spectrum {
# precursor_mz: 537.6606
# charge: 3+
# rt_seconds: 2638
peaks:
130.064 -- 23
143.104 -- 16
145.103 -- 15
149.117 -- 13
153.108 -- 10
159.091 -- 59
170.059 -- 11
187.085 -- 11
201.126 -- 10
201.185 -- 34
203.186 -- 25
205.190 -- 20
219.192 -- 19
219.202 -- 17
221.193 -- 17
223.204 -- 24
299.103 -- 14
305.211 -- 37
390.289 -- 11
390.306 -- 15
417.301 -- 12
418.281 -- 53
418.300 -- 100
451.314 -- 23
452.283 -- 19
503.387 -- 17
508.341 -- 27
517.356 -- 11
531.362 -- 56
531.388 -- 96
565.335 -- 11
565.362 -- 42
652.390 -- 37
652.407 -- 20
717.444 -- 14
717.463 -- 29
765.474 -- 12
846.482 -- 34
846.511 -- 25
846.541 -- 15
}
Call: (+304.21)-LIWEISGGK(+304.21) [99%]
PTMs: an iTRAQ 8-plex tag on the N-terminus and an iTRAQ 8-plex tag on K9; Elemental formula: C61[13C]14H123N17[15N]2O19; Theoretical neutral mass: 1609.9653 Da; Error: -3.3 ppm; Intensity explained: 49%; Bond coverage: 8 of 8; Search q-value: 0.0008; Protein: C3H1-type domain-containing protein (ZC3H11A, A0ABI7YTN2); Location: 782-790; Observed mass: 1609.960 Da; Stretches of unproven order: none
Ion assignments: imm. W 159.09 | whole tag 305.21 | a1 390.31 | b1 418.30 | y1 451.31 | a2 503.39 | y2 508.34 | b2 531.39 | y3 565.36 | y4 652.39 | b3 717.46 | y5 765.47 | b4 846.51

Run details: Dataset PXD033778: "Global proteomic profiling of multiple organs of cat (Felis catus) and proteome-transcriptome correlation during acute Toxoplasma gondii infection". Species of origin: Felis catus. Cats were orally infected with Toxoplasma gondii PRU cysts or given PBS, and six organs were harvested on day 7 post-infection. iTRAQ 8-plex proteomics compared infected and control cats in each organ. Experimental condition: time: 7 days post-infection. Digest: trypsin. Instrument = TripleTOF 5600.